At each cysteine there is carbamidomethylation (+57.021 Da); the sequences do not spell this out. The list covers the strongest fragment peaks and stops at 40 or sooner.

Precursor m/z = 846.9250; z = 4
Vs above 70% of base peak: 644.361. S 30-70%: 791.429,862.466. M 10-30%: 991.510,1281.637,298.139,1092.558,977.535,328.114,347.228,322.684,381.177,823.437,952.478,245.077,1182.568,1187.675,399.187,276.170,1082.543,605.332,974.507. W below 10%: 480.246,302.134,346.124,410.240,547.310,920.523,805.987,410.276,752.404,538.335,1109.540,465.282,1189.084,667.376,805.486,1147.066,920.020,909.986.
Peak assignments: 347.228 -> y3 +TVK, 547.310 -> y5 +AE, 644.361 -> y6 +P, 322.684 -> y6++, 791.429 -> y7 +F, 862.466 -> y8 +A, 991.510 -> y9 +E, 1092.558 -> y10 +T, 605.332 -> b5, 752.404 -> b6 +F, 823.437 -> b7 +A, 952.478 -> b8 +E, 1182.568 -> b10 +TE, 1281.637 -> b11 +V, 909.986 -> b16++, 974.507 -> b17++ +E, 1082.543 -> b19++ +TD, 1147.066 -> b20++ +E, 1189.084 -> b21-NH3++, 245.077 -> int. DE, 276.170 -> int. FK, 298.139 -> int. PAE, 302.134 -> int. AET, 328.114 -> int. ETD-H2O, 346.124 -> int. ETD, 399.187 -> int. PAET, 410.240 -> int. PLAQ, 410.276 -> int. KPLA
Top hit: SLFKEFAETEVKPLAQETDETEAFPAETVK
Chance of being right: 0.99
Modifications: none; Calculated monoisotopic mass: 3383.6660 Da; Precursor mass error: +1.4 ppm; Share of listed intensity explained: 82%; Bond coverage: 16 of 29; Protein: Acyl-CoA dehydrogenase, C-terminal domain protein (bcd, C7G575); Location: 14-43; Organism: Roseburia intestinalis; Precursor neutral mass: 3383.671 Da; Residues whose order the peaks leave open: S1-E5, T9-E10, K12-Q16, T18-D19, A26-E27, T28-K30

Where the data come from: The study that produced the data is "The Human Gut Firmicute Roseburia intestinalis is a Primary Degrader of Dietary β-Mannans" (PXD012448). Source species: Roseburia intestinalis L1-82. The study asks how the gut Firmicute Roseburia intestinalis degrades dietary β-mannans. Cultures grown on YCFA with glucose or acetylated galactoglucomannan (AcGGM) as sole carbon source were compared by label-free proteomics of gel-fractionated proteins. Conditions of this sample: strain: L1-82; genome: PRJNA30005; medium: YCFA with 0.5% acetylated galactoglucomannan; time: mid-exponential phase. The digest was prepared with trypsin. Measured on Q Exactive (HCD).